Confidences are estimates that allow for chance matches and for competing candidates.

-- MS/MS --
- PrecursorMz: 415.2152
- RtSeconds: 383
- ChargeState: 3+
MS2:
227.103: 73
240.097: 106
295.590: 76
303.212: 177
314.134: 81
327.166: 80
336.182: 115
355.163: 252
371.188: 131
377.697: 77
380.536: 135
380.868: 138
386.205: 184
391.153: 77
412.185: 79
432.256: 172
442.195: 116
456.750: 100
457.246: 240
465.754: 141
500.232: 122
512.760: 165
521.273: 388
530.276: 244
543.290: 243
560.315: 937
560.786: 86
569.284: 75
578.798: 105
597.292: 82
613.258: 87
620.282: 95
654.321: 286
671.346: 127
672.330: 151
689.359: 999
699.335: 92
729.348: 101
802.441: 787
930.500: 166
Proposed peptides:
#1 SPEQLEQEKR, probability 99%
Mods: none
Formula: C51H86N16O20
Calculated monoisotopic mass: 1242.6204 Da
Matched intensity: 74%
Bond coverage: 8 of 9
Neutral mass: 1242.624 Da
Order taken from the database: K9-R10
Assigned peaks: 689.359 (y5), 560.315 (y4), 802.441 (y6), 521.273 (y8-H2O^2), 355.163 (internal-PEQ), 530.276 (y8^2), 543.290 (y4-NH3), 457.246 (y7-NH3^2), 386.205 (y9^3), 303.212 (y2), 432.256 (y3), 930.500 (y7), 672.330 (y5-NH3), 465.754 (y7^2), 671.346 (y5-H2O), 500.232 (internal-EQLE), 442.195 (b4), 578.798 (y9^2), 456.750 (y7-H2O^2), 314.134 (b3), 227.103 (internal-PE)

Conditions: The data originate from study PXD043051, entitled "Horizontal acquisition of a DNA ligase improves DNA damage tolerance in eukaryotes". Biological source: Adineta vaga. The sample: material: whole animal soluble protein extract. The proteins were cleaved with trypsin. Instrument = timsTOF Pro.